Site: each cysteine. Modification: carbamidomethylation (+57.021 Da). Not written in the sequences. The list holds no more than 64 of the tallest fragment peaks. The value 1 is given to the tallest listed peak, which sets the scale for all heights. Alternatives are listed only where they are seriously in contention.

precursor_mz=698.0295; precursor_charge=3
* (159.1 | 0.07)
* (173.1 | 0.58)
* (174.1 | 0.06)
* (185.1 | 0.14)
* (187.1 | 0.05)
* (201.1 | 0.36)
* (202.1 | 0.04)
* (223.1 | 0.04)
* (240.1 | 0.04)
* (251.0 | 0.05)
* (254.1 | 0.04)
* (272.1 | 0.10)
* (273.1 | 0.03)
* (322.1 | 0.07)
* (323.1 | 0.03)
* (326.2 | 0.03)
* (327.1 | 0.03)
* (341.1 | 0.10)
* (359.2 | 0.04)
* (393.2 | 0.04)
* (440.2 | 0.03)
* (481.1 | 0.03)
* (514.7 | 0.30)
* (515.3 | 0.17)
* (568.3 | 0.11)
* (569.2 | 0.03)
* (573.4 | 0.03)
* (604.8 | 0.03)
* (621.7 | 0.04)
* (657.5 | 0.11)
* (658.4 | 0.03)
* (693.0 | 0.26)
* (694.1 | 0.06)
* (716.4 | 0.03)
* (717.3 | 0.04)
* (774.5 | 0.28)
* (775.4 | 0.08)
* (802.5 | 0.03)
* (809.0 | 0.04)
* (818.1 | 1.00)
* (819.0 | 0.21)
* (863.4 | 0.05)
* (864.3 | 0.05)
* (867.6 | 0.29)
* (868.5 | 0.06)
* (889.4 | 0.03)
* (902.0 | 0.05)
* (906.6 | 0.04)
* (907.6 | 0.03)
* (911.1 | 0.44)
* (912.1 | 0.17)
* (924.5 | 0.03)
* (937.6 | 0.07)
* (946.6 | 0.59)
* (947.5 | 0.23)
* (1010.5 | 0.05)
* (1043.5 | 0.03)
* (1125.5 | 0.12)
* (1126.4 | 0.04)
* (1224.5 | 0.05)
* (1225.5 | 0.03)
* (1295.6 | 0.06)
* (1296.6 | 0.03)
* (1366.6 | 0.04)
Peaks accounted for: 185.1 is y1, 568.3 is y5, 514.7 is y8++, 657.5 is y11++, 693.0 is y12++, 774.5 is y13++, 818.1 is y14++, 867.6 is y15++, 911.1 is y16++, 946.6 is y17++, 201.1 is b2, 272.1 is b3, 359.2 is b4, 716.4 is y6-H2O, 863.4 is y7-H2O, 1010.5 is y8-H2O, 1125.5 is y9-H2O, 254.1 is b3-H2O, 341.1 is b4-H2O, 440.2 is b5-H2O, 173.1 is a2, 569.2 is y5 M+1, 1126.4 is y9-H2O M+1
Proposed sequence: SLASVSYAAVDFFR(+10)PSAQR(+10) 99%
Elemental formula: C81[13C]12H142N18[15N]8O28
Precursor mass error: +0.7 ppm
Cleavages seen: 10 of 18
Species: Homo sapiens
Order not fixed by the main ion series: S1-L2, A9-D11, F12-R14, P15-Q18

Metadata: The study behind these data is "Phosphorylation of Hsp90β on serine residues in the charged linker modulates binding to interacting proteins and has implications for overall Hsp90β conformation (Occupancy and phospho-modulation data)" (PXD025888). This sample is of Homo sapiens origin. Mass spectrometer used: Orbitrap Fusion. MS2 resolution: low (0.5 m/z tolerance).